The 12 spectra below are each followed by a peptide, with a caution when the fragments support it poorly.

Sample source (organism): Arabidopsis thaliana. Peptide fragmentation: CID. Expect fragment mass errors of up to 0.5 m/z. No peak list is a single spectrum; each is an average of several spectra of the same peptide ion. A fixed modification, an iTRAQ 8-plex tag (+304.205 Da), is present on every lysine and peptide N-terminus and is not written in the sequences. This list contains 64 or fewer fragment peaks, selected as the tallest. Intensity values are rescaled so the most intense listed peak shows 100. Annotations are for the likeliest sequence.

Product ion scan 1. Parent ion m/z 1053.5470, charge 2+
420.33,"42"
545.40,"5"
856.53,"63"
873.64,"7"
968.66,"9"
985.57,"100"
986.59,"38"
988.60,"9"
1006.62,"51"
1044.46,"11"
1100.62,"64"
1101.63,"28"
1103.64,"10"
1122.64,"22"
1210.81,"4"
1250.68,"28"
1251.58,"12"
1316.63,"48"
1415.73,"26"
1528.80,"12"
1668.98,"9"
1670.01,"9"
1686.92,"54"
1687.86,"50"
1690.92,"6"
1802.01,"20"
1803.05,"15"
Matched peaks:
y(4)	545.40
y(7)	856.53
y(8)	985.57
y(9)	1100.62
y(11)	1316.63
y(12)	1415.73
y(13)	1528.80
y(15)	1686.92
b(1)	420.33
b(7)	1006.62
b(9)	1250.68
b(13)	1690.92
y(8)-NH3	968.66
y(15)-H2O	1668.98
b(6)-H2O	873.64
b(7)-H2O	988.60
b(8)-H2O	1103.64
b(14)-NH3	1802.01
precursor-H2O++	1044.46
y(8) isotope	986.59
y(9) isotope	1101.63
b(9) isotope	1251.58
y(15)-H2O isotope	1670.01
y(15) isotope	1687.86
b(14)-NH3 isotope	1803.05
Top hit: DGTLVTDDEPTLEQLR, probability 99%
Elemental formula: C82[13C]7H148N23[15N]O34; Matched intensity: 97%

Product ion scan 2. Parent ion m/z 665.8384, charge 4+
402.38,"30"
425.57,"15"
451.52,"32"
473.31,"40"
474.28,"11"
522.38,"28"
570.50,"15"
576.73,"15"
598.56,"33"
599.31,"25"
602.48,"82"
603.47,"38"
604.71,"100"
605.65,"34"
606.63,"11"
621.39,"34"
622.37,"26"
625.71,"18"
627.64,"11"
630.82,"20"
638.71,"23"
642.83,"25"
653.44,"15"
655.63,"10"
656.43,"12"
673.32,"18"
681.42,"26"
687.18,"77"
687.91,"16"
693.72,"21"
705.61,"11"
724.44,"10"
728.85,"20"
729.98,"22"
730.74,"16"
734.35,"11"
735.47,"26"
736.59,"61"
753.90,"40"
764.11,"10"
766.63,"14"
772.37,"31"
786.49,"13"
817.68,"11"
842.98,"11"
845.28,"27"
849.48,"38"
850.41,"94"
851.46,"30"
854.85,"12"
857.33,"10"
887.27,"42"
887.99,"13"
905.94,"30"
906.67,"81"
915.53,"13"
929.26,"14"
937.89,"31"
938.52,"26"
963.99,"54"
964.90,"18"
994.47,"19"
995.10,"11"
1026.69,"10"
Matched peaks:
y(3)	402.38
y(4)	473.31
y(5)	602.48
y(6)	673.32
y(7)	786.49
y(8)	915.53
y(13)++	728.85
y(16)++	905.94
b(4)	735.47
b(5)	850.41
b(11)++	766.63
b(14)++	937.89
b(15)++	994.47
y(6)-NH3	656.43
y(12)++ or b(10)-H2O++	693.72
y(4) isotope	474.28
y(5) isotope	603.47
b(5) isotope	851.46
Top hit: N(+0.98)SDIDPQEAQQTLEIAEANLR, probability 80%; else NSDIDPQ(+0.98)EAQQTLEIAEANLR, probability 10%
Positional isomers that this scan does not fully resolve.

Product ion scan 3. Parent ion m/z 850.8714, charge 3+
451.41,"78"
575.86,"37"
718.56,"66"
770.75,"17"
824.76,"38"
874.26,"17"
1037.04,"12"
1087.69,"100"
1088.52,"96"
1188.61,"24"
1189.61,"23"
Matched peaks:
y(1)	451.41
y(9)++	824.76
y(10)++	874.26
Top hit: AILN(+0.98)SVKPELLQALK, probability 60%; else AILNSVKPELLQ(+0.98)ALK, probability 25%
Positional isomers that this scan does not fully resolve.

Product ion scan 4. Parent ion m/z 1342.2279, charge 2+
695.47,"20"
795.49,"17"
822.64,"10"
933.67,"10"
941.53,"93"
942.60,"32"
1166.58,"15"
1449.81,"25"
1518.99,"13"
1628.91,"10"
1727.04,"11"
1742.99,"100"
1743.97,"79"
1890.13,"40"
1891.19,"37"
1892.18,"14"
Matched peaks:
y(5)	822.64
y(13)	1742.99
y(14)	1890.13
b(4)	695.47
b(6)	941.53
b(8)	1166.58
b(11)	1449.81
y(6)-NH3	933.67
y(12)-NH3	1628.91
b(6) isotope	942.60
y(13) isotope	1743.97
y(14) isotope	1891.19
Top hit: GDSMVFPQGLLHFQLNSGK, probability 90%
Elemental formula: C107[13C]14H191N31[15N]2O33S; Matched intensity: 90%

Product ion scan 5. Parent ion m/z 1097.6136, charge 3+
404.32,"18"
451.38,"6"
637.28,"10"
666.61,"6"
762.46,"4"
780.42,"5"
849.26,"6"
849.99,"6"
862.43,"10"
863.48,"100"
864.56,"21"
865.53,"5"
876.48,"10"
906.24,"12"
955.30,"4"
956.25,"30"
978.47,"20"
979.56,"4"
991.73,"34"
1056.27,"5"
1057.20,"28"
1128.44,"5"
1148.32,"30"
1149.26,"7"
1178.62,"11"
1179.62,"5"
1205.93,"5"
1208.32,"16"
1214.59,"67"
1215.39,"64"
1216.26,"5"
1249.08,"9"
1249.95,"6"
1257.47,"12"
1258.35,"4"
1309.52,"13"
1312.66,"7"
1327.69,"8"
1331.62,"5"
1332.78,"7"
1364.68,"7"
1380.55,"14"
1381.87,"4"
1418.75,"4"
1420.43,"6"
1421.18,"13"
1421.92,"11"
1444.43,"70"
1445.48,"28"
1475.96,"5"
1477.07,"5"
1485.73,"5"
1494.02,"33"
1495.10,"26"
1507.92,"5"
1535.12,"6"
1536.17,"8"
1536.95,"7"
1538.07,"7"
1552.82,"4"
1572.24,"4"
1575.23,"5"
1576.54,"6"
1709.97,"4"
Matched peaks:
y(1)	451.38
y(2)	637.28
y(4)	863.48
y(5)	978.47
y(7)	1178.62
y(8)	1309.52
y(9)	1380.55
y(15)++	1208.32
y(19)++	1444.43
b(1)	404.32
b(5)	876.48
b(11)++	956.25
b(12)++	991.73
b(13)++	1057.20
b(16)++	1214.59
b(18)++	1327.69
b(19)++	1421.18
b(15)-H2O++	1148.32
y(4) isotope	864.56
y(5) isotope	979.56
y(7) isotope	1179.62
Top hit: VPFLDKEFLNVAMSIDPEWK, probability 80%; else VPFLDKEFINVAMSIDPEWK, probability 20%
Leucine and isoleucine cannot be told apart here.

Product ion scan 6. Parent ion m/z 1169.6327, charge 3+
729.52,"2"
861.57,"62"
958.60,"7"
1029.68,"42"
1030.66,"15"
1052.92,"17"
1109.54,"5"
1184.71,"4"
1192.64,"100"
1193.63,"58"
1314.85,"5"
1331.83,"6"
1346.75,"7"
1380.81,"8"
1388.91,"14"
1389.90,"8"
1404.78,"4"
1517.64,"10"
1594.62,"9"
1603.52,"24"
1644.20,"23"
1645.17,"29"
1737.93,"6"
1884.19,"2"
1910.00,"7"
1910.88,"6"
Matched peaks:
y(5)	1184.71
y(6)	1331.83
y(7)	1388.91
y(13)++	1052.92
y(15)++	1109.54
y(20)++	1380.81
b(7)	861.57
b(8)	958.60
b(9)	1029.68
b(10)	1192.64
b(12)	1346.75
b(6)-H2O	729.52
b(9) isotope	1030.66
b(10) isotope	1193.63
y(7) isotope	1389.90
Top hit: GLAGSGNPAYPGGPFFNPLGFGKDEK, probability 90%
Elemental formula: C141[13C]21H244N39[15N]3O44; Matched intensity: 74%

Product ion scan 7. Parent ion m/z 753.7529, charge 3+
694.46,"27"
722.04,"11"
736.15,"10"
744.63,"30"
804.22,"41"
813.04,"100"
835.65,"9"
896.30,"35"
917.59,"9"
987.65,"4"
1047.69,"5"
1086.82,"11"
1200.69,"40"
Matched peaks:
y(5)	835.65
b(3)	694.46
b(14)++	813.04
b(14)-H2O++	804.22
b(16)-H2O++	896.30
Top hit: IIYGGSVN(+0.98)GGNSAELAK, probability 50%; else IIYGGSVNGGN(+0.98)SAELAK, probability 10%
Positional isomers that this scan does not fully resolve.

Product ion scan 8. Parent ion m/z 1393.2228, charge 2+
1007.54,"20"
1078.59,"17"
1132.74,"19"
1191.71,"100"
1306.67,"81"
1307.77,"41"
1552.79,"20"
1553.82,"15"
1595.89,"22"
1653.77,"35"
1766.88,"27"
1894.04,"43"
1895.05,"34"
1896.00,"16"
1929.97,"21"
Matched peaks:
y(9)	1007.54
y(10)	1078.59
y(11)	1191.71
y(12)	1306.67
y(14)	1552.79
y(15)	1653.77
y(16)	1766.88
y(17)	1929.97
b(7)	1132.74
b(14)	1894.04
y(12) isotope	1307.77
y(14) isotope	1553.82
b(14) isotope	1895.05
Top hit: VPNQLYLTMDDLADEFGIGTLR, probability 90%
Elemental formula: C117[13C]7H197N30[15N]O39S; Matched intensity: 93%

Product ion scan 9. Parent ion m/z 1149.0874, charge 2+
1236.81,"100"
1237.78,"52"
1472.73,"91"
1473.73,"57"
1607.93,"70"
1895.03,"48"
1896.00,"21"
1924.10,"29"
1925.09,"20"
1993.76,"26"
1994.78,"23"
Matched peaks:
y(15)	1472.73
b(11)	1236.81
b(18)	1924.10
b(11) isotope	1237.78
y(15) isotope	1473.73
b(18) isotope	1925.09
Top hit: VGGPPLPSGGLPGTDN(+0.98)SDQAR, probability 50%; else VGGPPLPSGGLPGTDNSDQ(+0.98)AR, probability 10%
Positional isomers that this scan does not fully resolve.

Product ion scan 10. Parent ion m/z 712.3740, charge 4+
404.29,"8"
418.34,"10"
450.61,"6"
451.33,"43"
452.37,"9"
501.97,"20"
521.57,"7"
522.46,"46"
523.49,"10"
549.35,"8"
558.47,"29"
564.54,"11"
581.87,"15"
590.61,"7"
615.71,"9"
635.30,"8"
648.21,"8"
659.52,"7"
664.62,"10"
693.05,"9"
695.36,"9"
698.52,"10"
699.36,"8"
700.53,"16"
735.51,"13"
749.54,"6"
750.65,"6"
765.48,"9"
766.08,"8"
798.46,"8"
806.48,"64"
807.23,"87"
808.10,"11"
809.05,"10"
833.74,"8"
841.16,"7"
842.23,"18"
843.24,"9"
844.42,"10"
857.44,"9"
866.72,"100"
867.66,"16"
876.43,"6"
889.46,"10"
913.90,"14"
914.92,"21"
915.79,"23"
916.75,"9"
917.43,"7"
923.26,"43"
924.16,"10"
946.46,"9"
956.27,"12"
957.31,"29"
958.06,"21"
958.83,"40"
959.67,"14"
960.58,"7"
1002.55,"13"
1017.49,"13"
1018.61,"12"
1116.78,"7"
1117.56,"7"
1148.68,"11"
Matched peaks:
y(1)	451.33
y(2)	564.54
y(3)	695.36
y(10)++	765.48
y(12)++	866.72
y(13)++	923.26
b(1)	418.34
b(3)	648.21
b(4)	735.51
b(6)	889.46
b(7)	1002.55
b(10)++	659.52
y(1) isotope	452.37
Top hit: LTESPGLIN(+0.98)SSPYEDGWMIK, probability 99%
Elemental formula: C114[13C]14H200N28[15N]2O40S; Matched intensity: 27%

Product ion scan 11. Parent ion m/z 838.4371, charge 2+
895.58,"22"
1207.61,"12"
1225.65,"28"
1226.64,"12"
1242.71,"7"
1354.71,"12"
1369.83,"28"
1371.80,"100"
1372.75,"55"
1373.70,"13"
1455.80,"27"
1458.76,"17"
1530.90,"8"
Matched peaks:
y(5)	895.58
b(8)	1225.65
b(8)-H2O	1207.61
b(8) isotope	1226.64
Top hit: SMEELDSEK, probability 90%
Elemental formula: C56[13C]14H118N16[15N]2O26S; Matched intensity: 22%

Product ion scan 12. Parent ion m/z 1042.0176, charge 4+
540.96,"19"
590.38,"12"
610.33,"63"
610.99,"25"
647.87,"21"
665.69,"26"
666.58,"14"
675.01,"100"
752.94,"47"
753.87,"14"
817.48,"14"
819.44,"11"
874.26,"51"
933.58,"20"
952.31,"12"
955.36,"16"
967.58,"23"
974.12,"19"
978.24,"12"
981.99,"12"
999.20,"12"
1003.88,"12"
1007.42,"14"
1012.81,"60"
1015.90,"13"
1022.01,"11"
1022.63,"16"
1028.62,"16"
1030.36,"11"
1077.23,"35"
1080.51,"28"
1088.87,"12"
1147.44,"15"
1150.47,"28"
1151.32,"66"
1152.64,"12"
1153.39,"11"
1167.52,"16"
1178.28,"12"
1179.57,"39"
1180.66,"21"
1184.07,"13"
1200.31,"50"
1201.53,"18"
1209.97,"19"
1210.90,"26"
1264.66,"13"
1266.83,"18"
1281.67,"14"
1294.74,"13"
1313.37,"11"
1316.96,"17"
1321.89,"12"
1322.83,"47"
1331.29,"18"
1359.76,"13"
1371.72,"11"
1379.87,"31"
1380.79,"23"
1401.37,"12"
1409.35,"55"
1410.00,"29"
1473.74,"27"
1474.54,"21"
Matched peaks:
y(8)++	610.33
y(9)++	675.01
y(11)++	752.94
y(12)++	817.48
y(13)++	874.26
y(15)++	1012.81
y(16)++	1077.23
y(17)++	1150.47
y(18)++	1200.31
y(19)++	1264.66
y(21)++	1379.87
b(6)	967.58
b(7)	1080.51
b(8)	1179.57
b(9)	1294.74
b(18)++	1209.97
b(19)++	1266.83
b(20)++	1331.29
b(21)++	1359.76
b(22)++	1409.35
b(23)++	1473.74
y(2)-NH3 or b(8)++	590.38
y(6) or b(15)++	1007.42
b(8) isotope	1180.66
Top hit: AAMM(+15.99)ELIVDLDDEVM(+15.99)ENYLEGVEPDEATVKR, probability 60%; else AAM(+15.99)MELIVDLDDEVM(+15.99)ENYLEGVEPDEATVKR, probability 40%
Positional isomers that this scan does not fully resolve.